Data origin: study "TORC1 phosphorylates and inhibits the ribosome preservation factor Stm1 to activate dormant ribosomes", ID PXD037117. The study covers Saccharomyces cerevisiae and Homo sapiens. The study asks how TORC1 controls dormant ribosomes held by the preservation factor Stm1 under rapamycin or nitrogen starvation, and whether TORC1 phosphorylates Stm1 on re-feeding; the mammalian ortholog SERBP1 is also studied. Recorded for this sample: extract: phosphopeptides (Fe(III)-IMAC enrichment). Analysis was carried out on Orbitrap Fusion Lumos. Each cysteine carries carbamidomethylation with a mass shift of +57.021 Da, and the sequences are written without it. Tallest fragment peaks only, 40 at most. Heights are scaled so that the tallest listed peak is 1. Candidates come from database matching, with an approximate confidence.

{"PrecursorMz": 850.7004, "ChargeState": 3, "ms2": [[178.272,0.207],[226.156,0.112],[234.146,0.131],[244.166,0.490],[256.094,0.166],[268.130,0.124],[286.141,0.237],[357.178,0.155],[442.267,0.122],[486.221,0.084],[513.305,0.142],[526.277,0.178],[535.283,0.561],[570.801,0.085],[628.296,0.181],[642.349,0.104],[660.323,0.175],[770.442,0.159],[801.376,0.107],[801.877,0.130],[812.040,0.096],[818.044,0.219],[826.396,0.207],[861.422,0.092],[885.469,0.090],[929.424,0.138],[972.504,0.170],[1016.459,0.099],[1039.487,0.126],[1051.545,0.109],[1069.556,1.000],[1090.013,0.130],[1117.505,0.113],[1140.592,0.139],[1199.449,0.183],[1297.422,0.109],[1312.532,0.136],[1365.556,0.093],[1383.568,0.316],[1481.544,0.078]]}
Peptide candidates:
1. GSETGS(ph)ETHESDLAPSDKEAPTPK: tentative, 45%
2. GSETGSET(ph)HESDLAPSDKEAPTPK: tentative, 40%
3. GSETGSETHES(ph)DLAPSDKEAPTPK: speculative, 10%
The site of the modification is ambiguous.
Peak labels for the first candidate:
m/z 226.156: y2-H2O
m/z 244.166: y2
m/z 256.094: b3-H2O
m/z 442.267: y4
m/z 513.305: y5
m/z 526.277: y10-H2O(2+)
m/z 535.283: y10(2+)
m/z 570.801: y11(2+)
m/z 628.296: int(PSDKEA)
m/z 642.349: y6
m/z 770.442: y7
m/z 818.044: prec-H3PO4(3+)
m/z 861.422: y16(2+)
m/z 885.469: y8
m/z 972.504: y9
m/z 1039.487: y20-H3PO4(2+)
m/z 1051.545: y10-H2O
m/z 1069.556: y10
m/z 1090.013: y21-H3PO4(2+)
m/z 1140.592: y11
m/z 1199.449: b12-H3PO4
m/z 1297.422: b12
m/z 1312.532: b13-H3PO4
m/z 1383.568: b14-H3PO4
m/z 1481.544: b14